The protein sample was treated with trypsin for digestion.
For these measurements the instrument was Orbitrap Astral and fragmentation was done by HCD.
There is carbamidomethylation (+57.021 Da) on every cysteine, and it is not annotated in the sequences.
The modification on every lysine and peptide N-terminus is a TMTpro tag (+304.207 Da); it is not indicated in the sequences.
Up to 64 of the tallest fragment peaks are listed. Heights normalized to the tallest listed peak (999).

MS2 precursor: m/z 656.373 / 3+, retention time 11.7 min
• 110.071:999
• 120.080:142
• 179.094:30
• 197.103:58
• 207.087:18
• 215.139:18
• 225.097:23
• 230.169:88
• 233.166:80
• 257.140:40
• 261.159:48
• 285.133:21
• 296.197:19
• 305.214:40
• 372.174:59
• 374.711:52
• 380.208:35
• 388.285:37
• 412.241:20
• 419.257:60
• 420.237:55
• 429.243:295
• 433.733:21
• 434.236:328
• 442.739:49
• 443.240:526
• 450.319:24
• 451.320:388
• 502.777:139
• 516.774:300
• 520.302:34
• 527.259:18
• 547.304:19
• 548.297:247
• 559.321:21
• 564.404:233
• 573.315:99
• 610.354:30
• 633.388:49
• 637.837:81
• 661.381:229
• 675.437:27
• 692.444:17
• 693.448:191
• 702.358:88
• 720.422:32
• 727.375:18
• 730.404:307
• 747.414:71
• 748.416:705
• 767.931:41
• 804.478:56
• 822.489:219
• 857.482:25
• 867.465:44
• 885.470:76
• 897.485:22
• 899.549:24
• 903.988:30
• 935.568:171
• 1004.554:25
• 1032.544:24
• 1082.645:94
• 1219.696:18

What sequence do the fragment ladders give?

With a charge of 3+, the precursor at m/z 656.373 amounts to 1966.097 Da as a neutral molecule.

From a start of water plus a proton (19.018), the y ions read from the C-terminal end:
y1 451.320: +432.302 = K(+304.21)
y2 564.404: +113.084 = L/I
y3 693.448: +129.044 = E
y4 822.489: +129.041 = E
y5 935.568: +113.079 = L/I
y6 1082.645: +147.077 = F
y7 1219.696: +137.051 = H
Going from the last y ion to the whole peptide (MH+): 747.41 = a gap of unknown composition

b ladder (N-terminus first), start = proton (1.007):
b1 419.257: +418.250 = N with the terminal +304.21
b2 548.297: +129.040 = E
b3 661.381: +113.084 = L/I
b4 748.416: +87.035 = S
b5 885.470: +137.054 = H
b6 1032.544: +147.074 = F

matched_peptide = NELSHFLEEIK; calculated_mass = 1966.102 Da. Telling L from I takes more than these masses.

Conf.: 0.99
Identified fragments: y1 at 451.320; y2 at 564.404; y3 at 693.448; y4 at 822.489; y5 at 935.568; y6 at 1082.645; y7 at 1219.696; y7++ at 610.354; b1 at 419.257; b2 at 548.297; b3 at 661.381; b4 at 748.416; b5 at 885.470; b5++ at 443.240; b6 at 1032.544; b6++ at 516.774; b7++ at 573.315; b8++ at 637.837; b9++ at 702.358; y3-H2O at 675.437; y4-H2O at 804.478; b4-H2O at 730.404; b5-H2O at 867.465; b5-H2O++ at 434.236; a2 at 520.302; a3 at 633.388; a4 at 720.422; a5 at 857.482; internal SH-CO at 197.103; internal SH-H2O at 207.087; internal SH at 225.097; internal FL-CO at 233.166; internal HF-CO at 257.140; internal FL at 261.159; internal HF at 285.133; internal LEE at 372.174; internal HFLE at 527.259; H immonium at 110.071; F immonium at 120.080; intact tag at 305.214